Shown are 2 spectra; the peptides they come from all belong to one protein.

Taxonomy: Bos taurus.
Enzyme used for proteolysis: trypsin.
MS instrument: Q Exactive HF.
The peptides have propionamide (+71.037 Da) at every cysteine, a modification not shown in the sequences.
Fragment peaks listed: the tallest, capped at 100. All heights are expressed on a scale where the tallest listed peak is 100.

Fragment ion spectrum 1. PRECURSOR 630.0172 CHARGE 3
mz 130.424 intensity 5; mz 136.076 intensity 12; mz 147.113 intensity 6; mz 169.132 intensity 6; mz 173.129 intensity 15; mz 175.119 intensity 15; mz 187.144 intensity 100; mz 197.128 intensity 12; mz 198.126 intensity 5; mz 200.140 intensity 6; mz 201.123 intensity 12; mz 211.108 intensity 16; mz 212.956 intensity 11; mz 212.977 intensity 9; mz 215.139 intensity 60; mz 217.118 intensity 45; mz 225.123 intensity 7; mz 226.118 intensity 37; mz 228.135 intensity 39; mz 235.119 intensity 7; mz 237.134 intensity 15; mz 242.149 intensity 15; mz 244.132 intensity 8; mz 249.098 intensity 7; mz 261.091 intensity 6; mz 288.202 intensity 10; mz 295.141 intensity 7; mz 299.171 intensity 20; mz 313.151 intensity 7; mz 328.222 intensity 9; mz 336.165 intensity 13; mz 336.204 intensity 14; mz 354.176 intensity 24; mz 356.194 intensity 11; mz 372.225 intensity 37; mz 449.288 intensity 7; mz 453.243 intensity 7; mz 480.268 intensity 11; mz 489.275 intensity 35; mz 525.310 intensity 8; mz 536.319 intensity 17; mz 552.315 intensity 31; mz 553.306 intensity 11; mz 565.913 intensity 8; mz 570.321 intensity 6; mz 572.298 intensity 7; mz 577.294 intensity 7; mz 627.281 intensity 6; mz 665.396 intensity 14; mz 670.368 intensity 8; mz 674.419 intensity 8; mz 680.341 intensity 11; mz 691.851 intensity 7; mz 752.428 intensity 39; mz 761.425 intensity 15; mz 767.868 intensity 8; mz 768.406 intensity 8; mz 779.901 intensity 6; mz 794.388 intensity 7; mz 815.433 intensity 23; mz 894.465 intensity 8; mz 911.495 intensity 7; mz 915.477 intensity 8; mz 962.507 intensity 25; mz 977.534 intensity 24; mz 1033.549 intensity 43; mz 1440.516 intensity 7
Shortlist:
1. TIIQNLNNPQSIVVHPT (firm, 99%)
Annotated peaks: 173.13: int SI-CO, 187.14: a2, 197.13: b2-H2O, 200.14: int NL-CO, 201.12: int SI, 215.14: b2, 217.12: y2, 226.12: int PQ, 228.14: int NL, 235.12: int HP, 237.13: int VH, 242.15: int IQ, 295.14: int PQS-H2O, 313.15: int PQS, 328.22: b3, 336.17: y3-H2O, 336.20: int VVH, 354.18: y3, 356.19: int IQN, 449.29: int IVVH, 453.24: y4, 480.27: y9-H2O^2+, 489.28: y9^2+, 552.32: y5, 553.31: b5-NH3, 570.32: b5, 665.40: y6, 752.43: y7, 894.47: b8-NH3, 911.50: b8, 977.53: y9

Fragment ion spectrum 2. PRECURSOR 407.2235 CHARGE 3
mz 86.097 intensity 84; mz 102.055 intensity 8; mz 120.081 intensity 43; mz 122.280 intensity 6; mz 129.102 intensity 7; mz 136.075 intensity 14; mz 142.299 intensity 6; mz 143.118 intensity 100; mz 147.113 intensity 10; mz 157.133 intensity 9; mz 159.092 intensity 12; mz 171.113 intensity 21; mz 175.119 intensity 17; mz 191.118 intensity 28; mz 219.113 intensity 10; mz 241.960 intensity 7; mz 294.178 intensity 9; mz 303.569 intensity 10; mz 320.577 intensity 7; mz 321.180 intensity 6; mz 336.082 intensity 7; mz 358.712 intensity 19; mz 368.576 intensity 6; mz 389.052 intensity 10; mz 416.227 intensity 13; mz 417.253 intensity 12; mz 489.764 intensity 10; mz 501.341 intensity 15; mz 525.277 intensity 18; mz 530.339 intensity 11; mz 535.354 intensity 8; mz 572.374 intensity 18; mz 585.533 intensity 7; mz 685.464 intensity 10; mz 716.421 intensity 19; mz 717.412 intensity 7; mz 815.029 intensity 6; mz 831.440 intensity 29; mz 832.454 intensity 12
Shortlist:
1. GIAFDWINKR (firm, 99%)
Annotated peaks: 86.10: imm L/I, 120.08: imm F, 143.12: a2, 159.09: imm W, 171.11: b2, 175.12: y1, 191.12: int AF-CO, 219.11: int AF, 358.71: y5^2+, 416.23: y6^2+, 417.25: y3, 489.76: y7^2+, 525.28: y8^2+, 530.34: y4, 716.42: y5, 831.44: y6

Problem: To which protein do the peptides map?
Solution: Low-density lipoprotein receptor-related protein 2 (LRP2, F1N6H1).